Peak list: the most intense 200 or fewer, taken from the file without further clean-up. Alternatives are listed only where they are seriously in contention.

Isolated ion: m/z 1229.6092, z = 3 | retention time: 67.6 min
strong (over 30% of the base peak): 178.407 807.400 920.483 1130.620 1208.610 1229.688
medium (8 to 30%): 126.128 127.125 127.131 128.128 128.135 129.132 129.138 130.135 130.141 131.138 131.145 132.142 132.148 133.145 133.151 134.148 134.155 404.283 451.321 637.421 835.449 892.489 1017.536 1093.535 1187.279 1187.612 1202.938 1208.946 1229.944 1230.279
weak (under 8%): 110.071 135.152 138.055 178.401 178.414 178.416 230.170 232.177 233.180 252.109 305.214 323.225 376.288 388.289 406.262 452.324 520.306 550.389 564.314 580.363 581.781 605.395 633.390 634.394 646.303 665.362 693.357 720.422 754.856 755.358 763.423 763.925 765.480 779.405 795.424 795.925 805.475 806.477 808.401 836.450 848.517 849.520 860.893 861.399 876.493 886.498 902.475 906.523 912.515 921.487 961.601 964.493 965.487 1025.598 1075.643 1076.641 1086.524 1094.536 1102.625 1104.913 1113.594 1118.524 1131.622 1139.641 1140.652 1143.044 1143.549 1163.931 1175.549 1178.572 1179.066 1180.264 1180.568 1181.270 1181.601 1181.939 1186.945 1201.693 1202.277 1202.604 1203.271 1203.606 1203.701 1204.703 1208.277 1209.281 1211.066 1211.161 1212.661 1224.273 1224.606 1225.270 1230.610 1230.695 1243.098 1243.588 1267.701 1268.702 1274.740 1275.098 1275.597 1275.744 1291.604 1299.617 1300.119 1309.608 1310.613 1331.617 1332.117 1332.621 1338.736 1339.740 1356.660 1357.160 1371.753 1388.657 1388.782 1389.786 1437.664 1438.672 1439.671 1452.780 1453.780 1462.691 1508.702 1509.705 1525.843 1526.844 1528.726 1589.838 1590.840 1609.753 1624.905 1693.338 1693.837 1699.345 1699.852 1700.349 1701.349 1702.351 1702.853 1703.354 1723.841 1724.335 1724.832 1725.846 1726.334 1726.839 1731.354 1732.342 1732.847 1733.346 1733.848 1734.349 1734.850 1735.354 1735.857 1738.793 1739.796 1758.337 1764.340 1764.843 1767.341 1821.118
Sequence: (+304.21)-TNISDEESEQATEM(+15.99)LVHNAQNLM(+15.99)QSVK(+304.21)
Certainty: 0.99
Chemical formula: C140[13C]14H254N38[15N]4O57S2
Calculated mass: 3685.8061 Da
Precursor error: -0.1 ppm
Matched intensity: 38%
Cleavages seen: 24 of 26
Annotated peaks:
892.49  y13-H2O++
451.32  y1
128.14  tag reporter
128.13  tag reporter
131.14  tag reporter
130.14  tag reporter
127.13  tag reporter
131.15  tag reporter
132.14  tag reporter
132.15  tag reporter
1093.54  b7
129.13  tag reporter
133.15  tag reporter
127.13  tag reporter
835.45  b5
133.15  tag reporter
134.16  tag reporter
129.14  tag reporter
134.15  tag reporter
126.13  tag reporter
637.42  y3
130.14  tag reporter
633.39  b3
135.15  tag reporter
1309.61  b9
1310.61  b9 isotope
1437.66  b10
1208.28  precursor-CH4SO+++
550.39  y2
765.48  y4
848.52  y5-CH4SO
1508.70  b11
1388.78  y10-CH4SO
305.21  intact tag
1589.84  y11
406.26  b1
795.42  y11++
964.49  b6
520.31  b2
1438.67  b10 isotope
795.93  y11++ isotope
1452.78  y10
720.42  b4
1525.84  y11-CH4SO
1389.79  y10-CH4SO isotope
763.42  y11-CH4SO++
1338.74  y9
1453.78  y10 isotope
1526.84  y11-CH4SO isotope
1094.54  b7 isotope
1180.57  b8
1274.74  y9-CH4SO
1509.71  b11 isotope
1590.84  y11 isotope
912.52  y5
1609.75  b12
836.45  b5 isotope
1203.70  y8-CH4SO
1139.64  y7
961.60  y6-CH4SO
1075.64  y7-CH4SO
763.93  y11-CH4SO++ isotope
605.40  a3
452.32  y1 isotope
110.07  immonium H
1025.60  y6
1332.12  b21++ isotope
634.39  b3 isotope
1268.70  y8 isotope
1738.79  b13
1439.67  b10 2nd isotope
1291.60  b9-H2O
1267.70  y8
1739.80  b13 isotope
1339.74  y9 isotope
849.52  y5-CH4SO isotope
1204.70  y8-CH4SO isotope
1331.62  b21++
1332.62  b21++ 2nd isotope
1076.64  y7-CH4SO isotope
1275.74  y9-CH4SO isotope
1624.91  y12-CH4SO
1140.65  y7 isotope

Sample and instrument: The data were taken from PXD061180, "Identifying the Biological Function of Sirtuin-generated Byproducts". Sample: Homo sapiens. Experimental condition: strain: HCT116; material: cell lysate; extract: soluble fraction after 48-58 °C heat gradient; multiplexed treatments: water control, O-acetyl-ADP-ribose, ADP-ribose, nicotinamide, NAD, AMP (1 mM each). The digesting enzyme was trypsin. The instrument was Orbitrap Fusion Lumos, and the fragmentation method was HCD.